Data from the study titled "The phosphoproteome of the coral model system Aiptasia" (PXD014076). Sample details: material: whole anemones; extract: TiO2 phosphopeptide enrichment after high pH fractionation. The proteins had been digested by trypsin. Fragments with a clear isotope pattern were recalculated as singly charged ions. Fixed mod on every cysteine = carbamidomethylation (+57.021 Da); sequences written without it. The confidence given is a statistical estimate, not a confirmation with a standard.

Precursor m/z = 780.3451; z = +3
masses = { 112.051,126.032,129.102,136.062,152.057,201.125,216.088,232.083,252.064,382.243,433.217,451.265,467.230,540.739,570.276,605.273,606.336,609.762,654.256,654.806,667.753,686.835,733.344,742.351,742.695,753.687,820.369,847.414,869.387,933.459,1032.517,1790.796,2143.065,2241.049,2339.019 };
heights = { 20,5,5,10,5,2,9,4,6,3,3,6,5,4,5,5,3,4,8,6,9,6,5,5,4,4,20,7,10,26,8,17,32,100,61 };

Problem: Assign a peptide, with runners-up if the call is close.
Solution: KGPVS(+79.97)PPGS(+79.97)PNEVISYHGSNR (99%)

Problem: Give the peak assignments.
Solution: 2339.02 parent, 933.46 y8, 820.37 y7, 1790.80 y16, 869.39 b9-H3PO4, 1032.52 y9, 654.26 b12++, 654.81 b13-H3PO4++, 686.84 y12++, 451.27 b5-H3PO4, 570.28 y5, 467.23 y8++, 605.27 b12-H3PO4++, 733.34 y6, 540.74 b11-H3PO4++, 433.22 y4, 382.24 b4

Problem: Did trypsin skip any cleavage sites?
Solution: Yes: after K1 (1 in all).

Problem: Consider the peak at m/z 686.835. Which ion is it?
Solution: You are looking at y12++ at m/z 686.835, which corresponds to the last 12 residues (PNEVISYHGSNR), charge 2+.